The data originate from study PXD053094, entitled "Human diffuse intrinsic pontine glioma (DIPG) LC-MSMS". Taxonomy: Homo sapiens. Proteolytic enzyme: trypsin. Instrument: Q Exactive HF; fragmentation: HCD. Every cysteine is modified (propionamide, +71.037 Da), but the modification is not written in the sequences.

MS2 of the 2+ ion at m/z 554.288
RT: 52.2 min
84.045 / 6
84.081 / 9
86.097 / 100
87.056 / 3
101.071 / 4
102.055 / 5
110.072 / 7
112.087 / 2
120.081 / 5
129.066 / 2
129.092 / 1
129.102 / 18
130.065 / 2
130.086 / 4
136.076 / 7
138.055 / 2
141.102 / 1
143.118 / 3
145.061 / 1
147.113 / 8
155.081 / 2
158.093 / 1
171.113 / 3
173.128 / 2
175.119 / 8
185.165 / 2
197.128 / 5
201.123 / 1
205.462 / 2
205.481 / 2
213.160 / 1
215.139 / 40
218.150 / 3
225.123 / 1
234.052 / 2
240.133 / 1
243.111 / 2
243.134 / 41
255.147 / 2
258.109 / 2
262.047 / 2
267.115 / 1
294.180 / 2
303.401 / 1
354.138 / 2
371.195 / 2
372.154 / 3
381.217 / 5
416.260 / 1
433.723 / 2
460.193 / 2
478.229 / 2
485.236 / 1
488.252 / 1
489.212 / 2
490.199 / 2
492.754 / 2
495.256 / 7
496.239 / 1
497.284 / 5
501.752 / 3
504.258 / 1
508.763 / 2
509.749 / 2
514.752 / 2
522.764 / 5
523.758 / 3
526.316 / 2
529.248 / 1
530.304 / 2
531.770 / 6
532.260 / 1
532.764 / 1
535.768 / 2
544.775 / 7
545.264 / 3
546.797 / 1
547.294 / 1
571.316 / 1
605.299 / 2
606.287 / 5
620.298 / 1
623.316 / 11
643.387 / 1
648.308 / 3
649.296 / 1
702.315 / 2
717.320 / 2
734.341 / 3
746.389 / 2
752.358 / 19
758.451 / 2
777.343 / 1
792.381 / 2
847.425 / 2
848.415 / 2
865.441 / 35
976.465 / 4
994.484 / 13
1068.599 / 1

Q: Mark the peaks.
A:
mz,ion
84.045,E-H2O immonium
84.081,K-NH3 immonium
86.097,L/I immonium
87.056,N immonium
101.071,Q immonium
102.055,E immonium
129.102,y1-H2O
130.086,y1-NH3
136.076,Y immonium
147.113,y1
201.123,y2-NH3
215.139,a2
218.150,y2
225.123,b2-H2O
243.111,internal QN
243.134,b2
258.109,internal EQ
371.195,internal IEQ
372.154,internal EQN
381.217,y3
478.229,y4-NH3
485.236,internal IEQN
495.256,y4
606.287,y5-NH3
623.316,y5
734.341,y6-H2O
752.358,y6
847.425,y7-H2O
848.415,y7-NH3
865.441,y7
994.484,y8

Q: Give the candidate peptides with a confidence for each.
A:
- IEIEQNYAK, very high, 99%